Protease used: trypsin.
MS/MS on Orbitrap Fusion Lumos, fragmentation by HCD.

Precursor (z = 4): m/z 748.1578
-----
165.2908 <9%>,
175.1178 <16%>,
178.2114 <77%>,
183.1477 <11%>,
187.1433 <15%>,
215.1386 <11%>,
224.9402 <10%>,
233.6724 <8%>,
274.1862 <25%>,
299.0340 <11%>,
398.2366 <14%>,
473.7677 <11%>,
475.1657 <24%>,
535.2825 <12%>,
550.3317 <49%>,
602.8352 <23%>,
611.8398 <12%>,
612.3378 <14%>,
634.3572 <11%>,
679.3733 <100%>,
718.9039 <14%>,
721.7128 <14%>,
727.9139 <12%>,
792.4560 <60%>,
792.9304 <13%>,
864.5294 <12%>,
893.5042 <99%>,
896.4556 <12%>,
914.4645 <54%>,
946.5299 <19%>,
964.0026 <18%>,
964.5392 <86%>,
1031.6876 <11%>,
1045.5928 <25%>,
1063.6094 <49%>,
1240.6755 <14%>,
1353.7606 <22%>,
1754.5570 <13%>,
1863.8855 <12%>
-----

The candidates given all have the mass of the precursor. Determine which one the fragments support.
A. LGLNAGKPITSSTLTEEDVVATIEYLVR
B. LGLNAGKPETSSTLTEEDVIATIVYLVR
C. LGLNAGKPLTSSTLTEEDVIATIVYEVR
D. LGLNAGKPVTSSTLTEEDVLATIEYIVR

A, that is, LGLNAGKPITSSTLTEEDVVATIEYLVR. Matched b and y fragment ions: 15 for A, 4 for B, 10 for C and 8 for D.

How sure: 99%
Fragment ions:
ion	m/z
y1+	175.1178
internal IT-CO	187.1433
internal IT	215.1386
y2+	274.1862
b4+	398.2366
y8-H2O++	473.7677
internal TEED	475.1657
y4+	550.3317
b13-H2O++	611.8398
b13-NH3++	612.3378
y5+	679.3733
b15-H2O++	718.9039
b15++	727.9139
y6+	792.4560
b9+	864.5294
y7+	893.5042
b18++	914.4645
y8-H2O+	946.5299
b19++	964.0026
y8+	964.5392
y9-H2O+	1045.5928
y9+	1063.6094
b13+	1240.6755
b14+	1353.7606